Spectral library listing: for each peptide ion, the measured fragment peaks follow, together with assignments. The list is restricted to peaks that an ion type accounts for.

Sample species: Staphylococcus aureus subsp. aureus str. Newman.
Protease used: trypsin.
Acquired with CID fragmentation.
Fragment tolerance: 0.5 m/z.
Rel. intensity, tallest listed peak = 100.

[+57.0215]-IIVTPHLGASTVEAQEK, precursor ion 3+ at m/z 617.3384
256.19 13 a2
284.18 4 b2
383.37 3 b3
565.43 3 b11-H2O++
604.41 3 y5
635.49 5 y12++
684.03 17 y13++
703.35 3 y6
734.50 12 y14++
775.11 17 y15-H2O++
784.07 100 y15++
840.70 15 y16++
1019.57 5 y10
1020.50 1 y10 M+1
Reliability: 85%